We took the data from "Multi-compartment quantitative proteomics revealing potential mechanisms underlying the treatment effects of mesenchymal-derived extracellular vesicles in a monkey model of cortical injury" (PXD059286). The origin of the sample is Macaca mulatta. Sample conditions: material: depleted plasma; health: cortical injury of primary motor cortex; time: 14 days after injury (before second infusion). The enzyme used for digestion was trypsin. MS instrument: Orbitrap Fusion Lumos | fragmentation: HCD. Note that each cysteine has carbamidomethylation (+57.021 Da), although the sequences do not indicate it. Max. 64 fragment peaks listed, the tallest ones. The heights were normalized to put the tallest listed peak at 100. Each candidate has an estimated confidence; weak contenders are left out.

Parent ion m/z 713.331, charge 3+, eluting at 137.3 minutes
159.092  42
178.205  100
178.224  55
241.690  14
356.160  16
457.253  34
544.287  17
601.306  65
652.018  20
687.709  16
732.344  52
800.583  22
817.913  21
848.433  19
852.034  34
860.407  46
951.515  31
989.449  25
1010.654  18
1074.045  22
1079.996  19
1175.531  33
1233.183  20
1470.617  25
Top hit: VSNYVDWVWEQMGSPQGR (strong)
PTMs: none | Monoisotopic mass: 2136.9687 Da | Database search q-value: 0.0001 | Measured neutral mass: 2136.971 Da | Order taken from the database: V1-V8, P15-R18
Assigned peaks:
159.092  42 Imm-W
178.205  100 ?
178.224  55 ?
241.690  14 ?
356.160  16 ?
457.253  34 y4
544.287  17 y5
601.306  65 y6
652.018  20 ?
687.709  16 ?
732.344  52 y7
800.583  22 ?
817.913  21 ?
848.433  19 ?
852.034  34 ?
860.407  46 y8
951.515  31 ?
989.449  25 y9
1010.654  18 ?
1074.045  22 ?
1079.996  19 ?
1175.531  33 y10
1233.183  20 ?
1470.617  25 ?